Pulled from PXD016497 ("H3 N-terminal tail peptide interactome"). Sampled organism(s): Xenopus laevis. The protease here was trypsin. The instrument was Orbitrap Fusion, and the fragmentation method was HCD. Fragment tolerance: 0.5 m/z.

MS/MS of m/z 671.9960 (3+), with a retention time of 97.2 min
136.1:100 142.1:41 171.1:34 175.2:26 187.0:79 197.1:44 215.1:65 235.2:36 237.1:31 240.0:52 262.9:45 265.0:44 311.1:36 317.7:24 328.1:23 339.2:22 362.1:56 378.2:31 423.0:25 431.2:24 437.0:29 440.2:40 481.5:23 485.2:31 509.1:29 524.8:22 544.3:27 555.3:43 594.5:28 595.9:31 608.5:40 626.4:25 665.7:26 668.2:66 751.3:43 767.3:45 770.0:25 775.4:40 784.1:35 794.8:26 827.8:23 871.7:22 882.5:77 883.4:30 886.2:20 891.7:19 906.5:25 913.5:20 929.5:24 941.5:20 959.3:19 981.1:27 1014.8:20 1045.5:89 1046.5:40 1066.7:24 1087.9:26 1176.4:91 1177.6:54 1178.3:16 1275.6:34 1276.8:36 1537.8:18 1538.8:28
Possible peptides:
1. ITYVDFVMYDVLDQHR (very strong, 99%)
Chemical formula: C92H136N22O27S
Calculated monoisotopic mass: 2012.9666 Da
Bonds covered: 12 of 15
Peak assignments:
136.1: Imm-Y
175.2: y(1)
187.0: a(2)
197.1: b(2)-H2O
215.1: b(2)
378.2: b(3)
440.2: y(3)
485.2: b(8)^2
555.3: y(4)
668.2: y(5)
767.3: y(6)
882.5: y(7)
883.4: y(7)+i
1045.5: y(8)
1046.5: y(8)+i
1176.4: y(9)
1177.6: y(9)+i
1275.6: y(10)
1537.8: y(12)